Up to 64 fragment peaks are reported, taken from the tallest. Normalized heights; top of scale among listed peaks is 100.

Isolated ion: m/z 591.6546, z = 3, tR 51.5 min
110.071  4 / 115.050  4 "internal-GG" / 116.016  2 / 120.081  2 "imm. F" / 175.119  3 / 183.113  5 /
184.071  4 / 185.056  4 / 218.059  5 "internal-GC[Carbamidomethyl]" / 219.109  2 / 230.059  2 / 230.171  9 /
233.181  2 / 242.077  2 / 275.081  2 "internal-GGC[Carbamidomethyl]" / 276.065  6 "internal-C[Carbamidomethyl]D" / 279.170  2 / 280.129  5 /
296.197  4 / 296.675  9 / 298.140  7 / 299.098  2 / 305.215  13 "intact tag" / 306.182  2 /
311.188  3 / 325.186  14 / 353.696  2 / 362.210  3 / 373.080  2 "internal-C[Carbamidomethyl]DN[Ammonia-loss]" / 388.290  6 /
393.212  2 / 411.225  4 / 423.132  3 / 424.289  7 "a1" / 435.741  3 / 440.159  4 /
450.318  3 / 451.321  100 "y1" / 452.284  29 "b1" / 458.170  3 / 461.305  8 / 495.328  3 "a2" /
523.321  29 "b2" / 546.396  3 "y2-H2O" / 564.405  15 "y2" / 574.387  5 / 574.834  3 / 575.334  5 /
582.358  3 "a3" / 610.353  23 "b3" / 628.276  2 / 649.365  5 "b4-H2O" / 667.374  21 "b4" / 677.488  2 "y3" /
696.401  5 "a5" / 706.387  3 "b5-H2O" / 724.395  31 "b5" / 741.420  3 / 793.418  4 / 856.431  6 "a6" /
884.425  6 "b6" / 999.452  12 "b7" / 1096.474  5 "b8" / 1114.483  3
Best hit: [TMTpro]-FASGGC[Carbamidomethyl]DN[Ammonia-loss]LIK[TMTpro]
Posterior probability: 0.90
Mass error: -0.2 ppm | Share of listed intensity explained: 69% | Bonds covered: 10 of 10 | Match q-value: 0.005 | Observed mass: 1771.942 Da | Residues the ladder does not order: none

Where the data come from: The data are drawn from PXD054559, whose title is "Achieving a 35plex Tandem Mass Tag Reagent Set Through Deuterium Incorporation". Material from Homo sapiens was analysed. Proteolytic enzyme: trypsin. Acquired with HCD fragmentation.